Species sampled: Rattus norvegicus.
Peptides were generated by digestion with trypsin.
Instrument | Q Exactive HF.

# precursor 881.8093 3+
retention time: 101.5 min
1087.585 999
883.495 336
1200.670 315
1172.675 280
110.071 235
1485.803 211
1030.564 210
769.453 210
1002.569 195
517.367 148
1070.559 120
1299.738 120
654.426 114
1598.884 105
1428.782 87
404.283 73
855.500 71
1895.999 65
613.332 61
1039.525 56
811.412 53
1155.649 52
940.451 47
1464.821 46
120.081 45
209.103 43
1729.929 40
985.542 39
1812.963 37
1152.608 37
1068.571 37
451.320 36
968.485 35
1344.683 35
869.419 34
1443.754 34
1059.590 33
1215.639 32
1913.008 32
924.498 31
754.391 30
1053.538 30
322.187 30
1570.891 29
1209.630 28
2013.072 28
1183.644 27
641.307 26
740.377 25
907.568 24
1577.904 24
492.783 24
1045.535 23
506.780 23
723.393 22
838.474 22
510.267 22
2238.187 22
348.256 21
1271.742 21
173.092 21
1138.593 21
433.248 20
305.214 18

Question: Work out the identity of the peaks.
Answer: 110.071 (imm(H)), 120.081 (imm(F)), 173.092 (y2-H2O), 209.103 (int(HA)), 305.214 (tag ion), 322.187 (int(HAI)), 404.283 (b1), 433.248 (b5-H2O²⁺), 506.780 (b6-H2O²⁺), 517.367 (b2), 613.332 (y6), 654.426 (b3), 769.453 (b4), 855.500 (a5), 883.495 (b5), 1002.569 (a6), 1030.564 (b6), 1045.535 (y10), 1059.590 (a7), 1070.559 (b7-NH3), 1087.585 (b7), 1172.675 (a8), 1183.644 (b8-NH3), 1200.670 (b8), 1215.639 (y12), 1271.742 (a9), 1299.738 (b9), 1344.683 (y13), 1428.782 (b10), 1443.754 (y14), 1485.803 (b11), 1570.891 (a12), 1598.884 (b12), 1729.929 (b13), 1812.963 (b14-H2O), 2013.072 (b16-H2O)

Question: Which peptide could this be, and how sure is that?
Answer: [TMTpro]-VIHDNFGIVEGLMTTVHAITAT 99%

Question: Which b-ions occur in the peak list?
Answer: b1, b2, b3, b4, b5, b6, b7, b8, b9, b10, b11, b12 and b13.